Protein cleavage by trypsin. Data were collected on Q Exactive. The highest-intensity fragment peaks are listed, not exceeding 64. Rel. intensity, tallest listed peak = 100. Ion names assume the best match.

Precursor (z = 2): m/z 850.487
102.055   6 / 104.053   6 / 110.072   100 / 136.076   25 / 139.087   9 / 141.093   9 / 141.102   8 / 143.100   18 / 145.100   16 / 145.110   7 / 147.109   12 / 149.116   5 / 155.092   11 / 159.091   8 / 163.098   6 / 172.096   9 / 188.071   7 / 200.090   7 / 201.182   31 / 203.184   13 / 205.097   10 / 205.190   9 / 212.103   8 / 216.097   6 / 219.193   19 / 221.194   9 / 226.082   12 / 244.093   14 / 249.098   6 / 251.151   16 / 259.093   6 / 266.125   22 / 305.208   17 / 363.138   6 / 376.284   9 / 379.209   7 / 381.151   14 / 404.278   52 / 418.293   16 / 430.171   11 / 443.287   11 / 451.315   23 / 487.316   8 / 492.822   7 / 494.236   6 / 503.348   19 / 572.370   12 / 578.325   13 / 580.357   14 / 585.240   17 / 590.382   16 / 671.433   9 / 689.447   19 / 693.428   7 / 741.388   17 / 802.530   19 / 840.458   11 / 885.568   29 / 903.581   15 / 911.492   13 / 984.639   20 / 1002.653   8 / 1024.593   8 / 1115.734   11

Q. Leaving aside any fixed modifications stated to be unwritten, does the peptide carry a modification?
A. Yes. Modification list: an iTRAQ 8-plex tag on the N-terminus.

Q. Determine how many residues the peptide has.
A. Number of residues: 12.

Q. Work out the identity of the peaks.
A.
110.072  Imm-H
159.091  Imm-W
205.097  y1
216.097  int. QD-28
244.093  int. QD
251.151  int. LH
266.125  int. HQ
376.284  a1
379.209  int. LHQ
381.151  int. HQD
404.278  b1
430.171  y3-18
494.236  int. LHQD
503.348  b2
572.370  b3-18
585.240  y4
590.382  b3
671.433  b4-18
689.447  b4
802.530  b5
885.568  b6-18
903.581  b6
984.639  b7-18
1002.653  b7
1115.734  b8

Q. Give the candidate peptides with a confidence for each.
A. [iTRAQ8plex]-VVSVLTVLHQDW (very strong, 99%)

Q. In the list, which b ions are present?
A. b1, b2, b3, b4, b5, b6, b7 and b8.